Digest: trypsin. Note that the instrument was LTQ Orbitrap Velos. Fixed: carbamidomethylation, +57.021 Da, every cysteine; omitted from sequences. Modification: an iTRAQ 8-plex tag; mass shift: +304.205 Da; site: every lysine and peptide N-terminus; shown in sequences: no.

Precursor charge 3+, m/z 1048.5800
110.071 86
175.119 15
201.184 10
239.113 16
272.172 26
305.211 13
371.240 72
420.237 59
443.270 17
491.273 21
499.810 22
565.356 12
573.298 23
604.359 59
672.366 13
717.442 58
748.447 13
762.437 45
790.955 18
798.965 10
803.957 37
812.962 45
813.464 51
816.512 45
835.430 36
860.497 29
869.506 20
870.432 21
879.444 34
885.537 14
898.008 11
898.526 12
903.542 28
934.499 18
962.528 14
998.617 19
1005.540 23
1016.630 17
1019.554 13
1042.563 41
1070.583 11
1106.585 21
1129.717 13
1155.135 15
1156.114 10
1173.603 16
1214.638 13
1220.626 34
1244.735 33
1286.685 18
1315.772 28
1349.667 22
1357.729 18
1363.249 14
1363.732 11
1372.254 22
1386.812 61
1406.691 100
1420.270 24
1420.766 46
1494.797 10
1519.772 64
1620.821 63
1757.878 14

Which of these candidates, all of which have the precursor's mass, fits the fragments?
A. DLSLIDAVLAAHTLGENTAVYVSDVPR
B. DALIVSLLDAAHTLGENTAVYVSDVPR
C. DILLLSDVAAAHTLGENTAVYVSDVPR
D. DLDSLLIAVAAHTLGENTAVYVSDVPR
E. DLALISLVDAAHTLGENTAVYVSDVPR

DALIVSLLDAAHTLGENTAVYVSDVPR (B).

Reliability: 0.90
Assignments:
mz,ion
110.071,imm. H
175.119,y1
239.113,internal HT
272.172,y2
305.211,whole tag
371.240,y3
420.237,b1
491.273,b2
573.298,y5
604.359,b3
672.366,y6
717.442,b4
762.437,b12^2
803.957,b13-H2O^2
812.962,b13^2
813.464,b13^2 isotope
816.512,b5
835.430,y7
860.497,b14-H2O^2
869.506,b14^2
870.432,y16-H2O^2
879.444,y16^2
885.537,b6-H2O
898.008,b15^2
903.542,b6
934.499,y8
962.528,b16^2
998.617,b7-H2O
1005.540,y9
1016.630,b7
1019.554,b17^2
1042.563,parent-H2O^3
1106.585,y10
1129.717,b8
1155.135,b20^2
1220.626,y11
1244.735,b9
1315.772,b10
1349.667,y12
1386.812,b11
1406.691,y13
1519.772,y14
1620.821,y15
1757.878,y16